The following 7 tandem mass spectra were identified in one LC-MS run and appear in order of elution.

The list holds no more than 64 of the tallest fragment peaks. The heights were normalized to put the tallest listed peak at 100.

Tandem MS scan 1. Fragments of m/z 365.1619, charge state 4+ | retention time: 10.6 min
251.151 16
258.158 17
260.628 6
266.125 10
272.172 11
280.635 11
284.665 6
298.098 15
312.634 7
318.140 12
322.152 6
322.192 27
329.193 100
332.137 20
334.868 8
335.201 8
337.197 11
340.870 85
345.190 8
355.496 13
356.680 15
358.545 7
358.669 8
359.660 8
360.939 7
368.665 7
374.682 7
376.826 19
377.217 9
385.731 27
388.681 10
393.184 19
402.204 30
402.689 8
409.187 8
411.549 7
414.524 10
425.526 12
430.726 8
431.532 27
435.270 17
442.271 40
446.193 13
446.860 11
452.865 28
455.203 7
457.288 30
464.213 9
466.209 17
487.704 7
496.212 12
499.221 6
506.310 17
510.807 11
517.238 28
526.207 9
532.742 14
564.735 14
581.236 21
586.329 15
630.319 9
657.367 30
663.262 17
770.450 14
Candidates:
- TDLHC(cam)HLDGSM(ox)R [0.90]
Modified residues: carbamidomethylation on C5 and oxidation on M11
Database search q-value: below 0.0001
Precursor neutral mass: 1456.618 Da
Order taken from the database: C5-L7, M11-R12
Fragment annotation:
| m/z | ion |
|---|---|
| 322.15 | y2 +M(ox)R |
| 409.19 | y3 +S |
| 466.21 | y4 +G |
| 581.24 | y5 +D |
| 496.21 | y8++ +C(cam)HL |
| 564.74 | y9++ +H |
| 376.83 | y9+++ |
| 414.52 | y10+++ +L |
| 452.87 | y11+++ +D |
| 258.16 | y2-CH4SO |
| 345.19 | y3-CH4SO |
| 517.24 | y5-CH4SO |
| 630.32 | y6-CH4SO |
| 464.21 | y8-CH4SO++ |
| 532.74 | y9-CH4SO++ |
| 487.70 | b8-H2O++ |

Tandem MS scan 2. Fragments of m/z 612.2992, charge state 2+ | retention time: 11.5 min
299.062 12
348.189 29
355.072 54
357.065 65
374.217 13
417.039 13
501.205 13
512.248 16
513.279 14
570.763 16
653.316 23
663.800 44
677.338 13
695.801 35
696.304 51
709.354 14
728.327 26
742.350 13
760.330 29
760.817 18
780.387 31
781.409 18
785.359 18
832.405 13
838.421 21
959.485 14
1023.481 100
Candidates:
- TVDQAM(ox)TISNK [0.90]
Modified residues: oxidation on M6
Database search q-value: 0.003
Precursor neutral mass: 1222.584 Da
Order taken from the database: T1-V2, D3-Q4, M6-I8, S9-K11
Fragment annotation:
| m/z | ion |
|---|---|
| 348.19 | y3 +SNK |
| 709.35 | y6 +M(ox)TI |
| 780.39 | y7 +A |
| 1023.48 | y9 +DQ |
| 512.25 | y9++ |
| 959.49 | y9-CH4SO |

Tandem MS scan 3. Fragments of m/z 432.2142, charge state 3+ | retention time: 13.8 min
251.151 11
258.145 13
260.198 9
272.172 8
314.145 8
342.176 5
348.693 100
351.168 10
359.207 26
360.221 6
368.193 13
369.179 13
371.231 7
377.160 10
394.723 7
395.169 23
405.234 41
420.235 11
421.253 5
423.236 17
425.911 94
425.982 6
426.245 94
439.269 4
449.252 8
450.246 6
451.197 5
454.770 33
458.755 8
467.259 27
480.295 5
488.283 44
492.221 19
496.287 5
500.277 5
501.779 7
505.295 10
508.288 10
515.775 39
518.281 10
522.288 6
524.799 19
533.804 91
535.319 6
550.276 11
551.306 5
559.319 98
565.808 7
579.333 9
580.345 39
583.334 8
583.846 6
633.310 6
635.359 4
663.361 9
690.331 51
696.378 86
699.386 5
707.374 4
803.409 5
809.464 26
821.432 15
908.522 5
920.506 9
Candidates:
- AHGEPLGDEEIK [0.90]
Modified residues: none
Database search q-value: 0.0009
Precursor neutral mass: 1293.621 Da
Order taken from the database: A1-E4, I11-K12
Fragment annotation:
| m/z | ion |
|---|---|
| 260.20 | y2 +IK |
| 518.28 | y4 +EE |
| 633.31 | y5 +D |
| 690.33 | y6 +G |
| 803.41 | y7 +L |
| 395.17 | b4 |
| 492.22 | b5 +P |
| 371.23 | y3-H2O |
| 500.28 | y4-H2O |
| 377.16 | b4-H2O |
Another precursor seems to contribute: QVGTVIHAGANVK/3 at m/z 431.91, with y5 488.28, y6 559.32, y7 696.38, y8 809.46

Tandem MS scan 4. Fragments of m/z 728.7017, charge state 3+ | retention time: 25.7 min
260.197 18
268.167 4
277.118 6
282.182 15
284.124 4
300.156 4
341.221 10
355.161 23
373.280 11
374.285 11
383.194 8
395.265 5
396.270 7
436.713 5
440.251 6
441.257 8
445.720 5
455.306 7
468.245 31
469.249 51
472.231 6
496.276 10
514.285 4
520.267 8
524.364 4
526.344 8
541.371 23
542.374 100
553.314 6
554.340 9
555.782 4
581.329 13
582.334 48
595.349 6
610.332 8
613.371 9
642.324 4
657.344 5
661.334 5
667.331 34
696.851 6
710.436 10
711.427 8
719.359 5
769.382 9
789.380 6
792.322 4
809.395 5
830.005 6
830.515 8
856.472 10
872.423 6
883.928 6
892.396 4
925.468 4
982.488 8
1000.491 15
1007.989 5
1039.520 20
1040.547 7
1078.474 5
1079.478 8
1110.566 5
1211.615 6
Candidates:
- ALPGIDSTFATAGGGVQEEVHK [0.90]
Modified residues: none
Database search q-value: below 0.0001
Precursor neutral mass: 2183.083 Da
Order taken from the database: A1-L2, G4-D6, S7-A10, G15-V16, Q17-K22
Fragment annotation:
| m/z | ion |
|---|---|
| 769.38 | y6 |
| 925.47 | y8 +GV |
| 982.49 | y9 +G |
| 1039.52 | y10 +G |
| 520.27 | y10++ |
| 1110.57 | y11 +A |
| 555.78 | y11++ |
| 1211.62 | y12 +T |
| 809.40 | y16++ |
| 1000.49 | y20++ |
| 667.33 | y20+++ |
| 282.18 | b3 +ALP |

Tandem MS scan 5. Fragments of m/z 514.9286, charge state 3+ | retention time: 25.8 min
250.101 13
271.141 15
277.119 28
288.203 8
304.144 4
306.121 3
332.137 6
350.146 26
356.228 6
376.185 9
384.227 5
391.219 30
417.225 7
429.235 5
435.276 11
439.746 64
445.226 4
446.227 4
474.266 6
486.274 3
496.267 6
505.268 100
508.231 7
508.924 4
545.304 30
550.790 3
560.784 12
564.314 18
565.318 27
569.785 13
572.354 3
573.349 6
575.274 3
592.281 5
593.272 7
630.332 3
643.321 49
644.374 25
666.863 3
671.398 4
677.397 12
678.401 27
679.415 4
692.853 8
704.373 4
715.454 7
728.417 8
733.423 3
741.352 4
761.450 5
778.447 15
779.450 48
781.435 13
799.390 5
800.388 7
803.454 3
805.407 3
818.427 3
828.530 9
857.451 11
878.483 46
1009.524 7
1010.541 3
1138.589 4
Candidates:
- GTVFEMPHVAVEAR [0.99]
Modified residues: none
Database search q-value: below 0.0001
Precursor neutral mass: 1541.764 Da
Order taken from the database: G1-T2, V11-R14
Fragment annotation:
| m/z | ion |
|---|---|
| 474.27 | y4 |
| 545.30 | y5 +A |
| 644.37 | y6 +V |
| 781.44 | y7 +H |
| 391.22 | y7++ |
| 878.48 | y8 +P |
| 439.75 | y8++ |
| 1009.52 | y9 +M |
| 505.27 | y9++ |
| 569.79 | y10++ +E |
| 643.32 | y11++ +F |
| 692.85 | y12++ +V |
| 496.27 | y9-H2O++ |
| 560.78 | y10-H2O++ |
| 508.92 | precursor-H2O+++ |
| 277.12 | int FE |
| 376.19 | int VFE |

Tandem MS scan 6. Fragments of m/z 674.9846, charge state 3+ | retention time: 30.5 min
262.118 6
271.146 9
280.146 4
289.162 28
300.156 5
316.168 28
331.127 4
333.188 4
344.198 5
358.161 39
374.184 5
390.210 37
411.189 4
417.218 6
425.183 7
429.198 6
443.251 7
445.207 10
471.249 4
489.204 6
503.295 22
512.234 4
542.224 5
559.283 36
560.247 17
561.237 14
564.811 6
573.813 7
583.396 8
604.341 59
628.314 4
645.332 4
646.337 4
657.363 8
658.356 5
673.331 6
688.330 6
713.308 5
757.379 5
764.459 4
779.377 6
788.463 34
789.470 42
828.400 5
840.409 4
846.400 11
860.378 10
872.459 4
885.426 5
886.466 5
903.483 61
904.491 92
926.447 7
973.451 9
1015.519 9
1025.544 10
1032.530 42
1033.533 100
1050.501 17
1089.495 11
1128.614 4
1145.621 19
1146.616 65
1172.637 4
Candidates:
- GSGEGEPVFLFGGTEPEASR [0.90]
Modified residues: none
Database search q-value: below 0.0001
Precursor neutral mass: 2021.932 Da
Order taken from the database: G1-E4, G5-V8, F11-G12, G13-T14, P16-E17, A18-R20
Fragment annotation:
| m/z | ion |
|---|---|
| 333.19 | y3 +ASR |
| 559.28 | y5 +PE |
| 280.15 | y5++ |
| 688.33 | y6 +E |
| 846.40 | y8 +GT |
| 1050.50 | y10 +FG |
| 331.13 | b4 |
| 713.31 | b8 |
| 860.38 | b9 +F |
| 973.45 | b10 +L |
| 316.17 | y3-NH3 |
| 445.21 | y4-NH3 |
| 828.40 | y8-H2O |
Another precursor seems to contribute: AMLEDIATLTGGR/2 at m/z 674.35, with y3 289.16, y4 390.21, y5 503.30, y6 604.34, y8 788.46, y10 1032.53, y11 1145.62

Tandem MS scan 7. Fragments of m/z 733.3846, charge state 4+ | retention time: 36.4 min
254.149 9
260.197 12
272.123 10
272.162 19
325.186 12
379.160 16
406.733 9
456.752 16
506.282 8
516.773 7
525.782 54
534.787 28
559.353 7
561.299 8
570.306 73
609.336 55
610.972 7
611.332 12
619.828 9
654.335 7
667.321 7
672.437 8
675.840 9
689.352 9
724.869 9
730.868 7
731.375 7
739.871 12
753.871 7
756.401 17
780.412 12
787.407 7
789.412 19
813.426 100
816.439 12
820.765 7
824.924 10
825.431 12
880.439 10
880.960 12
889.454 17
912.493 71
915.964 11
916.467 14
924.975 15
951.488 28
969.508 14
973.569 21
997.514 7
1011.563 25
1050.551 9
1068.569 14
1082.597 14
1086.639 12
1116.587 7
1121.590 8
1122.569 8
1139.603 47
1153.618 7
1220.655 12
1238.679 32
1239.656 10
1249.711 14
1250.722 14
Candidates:
- LGTAEVESALVAHEAVAEAAVVGFPHDLK [0.90]
Modified residues: none
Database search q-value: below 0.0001
Precursor neutral mass: 2929.509 Da
Order taken from the database: L1-T3, A4-V6, E7-A15, P25-D27, L28-K29
Fragment annotation:
| m/z | ion |
|---|---|
| 260.20 | y2 +LK |
| 609.34 | y5 +PHD |
| 756.40 | y6 +F |
| 813.43 | y7 +G |
| 912.49 | y8 +V |
| 456.75 | y8++ |
| 1011.56 | y9 +V |
| 506.28 | y9++ |
| 1082.60 | y10 +A |
| 1153.62 | y11 +A |
| 787.41 | y23+++ |
| 272.16 | b3 +LGT |
| 739.87 | b15++ |
| 789.41 | b16++ +V |
| 824.92 | b17++ +A |
| 889.45 | b18++ +E |
| 924.98 | b19++ +A |
| 254.15 | b3-H2O |
| 325.19 | b4-H2O |
| 730.87 | b15-H2O++ |
| 780.41 | b16-H2O++ |
| 880.44 | b18-H2O++ |
| 915.96 | b19-H2O++ |
| 951.49 | b20-H2O++ |
| 1050.55 | b22-H2O++ |
| 272.12 | int AEA |
| 731.38 | b15-H2O++ isotope |
| 825.43 | b17++ isotope |
| 916.47 | b19-H2O++ isotope |

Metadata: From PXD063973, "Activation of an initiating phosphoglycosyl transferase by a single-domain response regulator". Source species: Myxococcus xanthus DK 1622. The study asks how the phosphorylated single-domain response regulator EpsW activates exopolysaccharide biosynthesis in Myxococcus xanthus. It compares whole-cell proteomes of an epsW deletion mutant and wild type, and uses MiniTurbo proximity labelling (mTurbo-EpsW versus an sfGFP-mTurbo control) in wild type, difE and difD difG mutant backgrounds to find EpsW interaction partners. Sample details: strain: DK1622 background; material: cells. The proteins underwent trypsin digestion. Tandem mass spectra were obtained on Orbitrap Exploris 480 by means of HCD fragmentation.